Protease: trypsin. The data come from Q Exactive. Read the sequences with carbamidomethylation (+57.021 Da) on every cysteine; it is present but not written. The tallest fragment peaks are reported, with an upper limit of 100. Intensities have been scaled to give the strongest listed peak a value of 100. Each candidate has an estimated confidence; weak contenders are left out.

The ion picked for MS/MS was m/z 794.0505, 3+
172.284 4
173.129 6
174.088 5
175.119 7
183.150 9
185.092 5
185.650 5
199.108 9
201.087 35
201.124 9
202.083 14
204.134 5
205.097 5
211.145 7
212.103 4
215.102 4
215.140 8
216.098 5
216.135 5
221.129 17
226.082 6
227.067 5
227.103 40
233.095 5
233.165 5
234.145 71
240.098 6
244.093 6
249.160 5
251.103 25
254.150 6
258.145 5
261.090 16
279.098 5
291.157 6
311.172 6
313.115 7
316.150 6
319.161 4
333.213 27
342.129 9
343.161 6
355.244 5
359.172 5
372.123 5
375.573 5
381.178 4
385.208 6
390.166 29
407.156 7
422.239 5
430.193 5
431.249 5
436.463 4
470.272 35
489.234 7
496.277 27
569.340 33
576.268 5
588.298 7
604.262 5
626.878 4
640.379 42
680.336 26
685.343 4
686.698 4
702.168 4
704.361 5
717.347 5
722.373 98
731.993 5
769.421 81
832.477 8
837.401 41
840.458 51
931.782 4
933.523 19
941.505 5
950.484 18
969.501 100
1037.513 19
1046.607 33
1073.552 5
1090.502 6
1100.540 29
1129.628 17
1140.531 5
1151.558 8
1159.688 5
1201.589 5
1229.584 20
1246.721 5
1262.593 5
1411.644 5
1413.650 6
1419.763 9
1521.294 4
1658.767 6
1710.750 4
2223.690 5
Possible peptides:
#1 RVVDVAEAEMENSLDPEYVSK, 99%
Calculated mass: 2379.1264 Da
Mass error: +1.4 ppm
Intensity explained: 70%
Backbone bonds with an ion: 16 of 20
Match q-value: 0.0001
Measured neutral mass: 2379.130 Da
Order not shown by the fragments: R1-V3, P16-E17, S20-K21
Assignments:
m/z 969.501: b9+
m/z 722.373: y6+
m/z 769.421: b7+
m/z 234.145: y2+
m/z 840.458: b8+
m/z 640.379: b6+
m/z 837.401: y7+
m/z 227.103: internal PE
m/z 201.087: internal AE
m/z 470.272: b4+
m/z 569.340: b5+
m/z 1100.540: b10+
m/z 390.166: internal PEY
m/z 496.277: y4+
m/z 333.213: y3+
m/z 1229.584: b11+
m/z 1037.513: y9+
m/z 950.484: y8+
m/z 261.090: internal EM
m/z 202.083: internal NS
m/z 201.124: internal SL
m/z 342.129: internal DPE
m/z 199.108: internal PE-CO
m/z 1151.558: y10+
m/z 489.234: internal PEYV
m/z 1658.767: b15+
m/z 385.208: internal VDVA
m/z 226.082: internal EN-H2O
m/z 244.093: internal EN
m/z 316.150: internal SLD
m/z 173.129: internal SL-CO
m/z 233.095: internal EM-CO
m/z 704.361: y6-H2O+
m/z 1201.589: a11+
m/z 174.088: internal NS-CO
m/z 1262.593: y11-H2O+
m/z 1411.644: y12+
m/z 576.268: internal PEYVS
m/z 216.135: y2-H2O+
m/z 941.505: a9+
m/z 430.193: internal NSLD
m/z 216.098: internal EN-CO
m/z 355.244: b3+
m/z 215.102: internal VD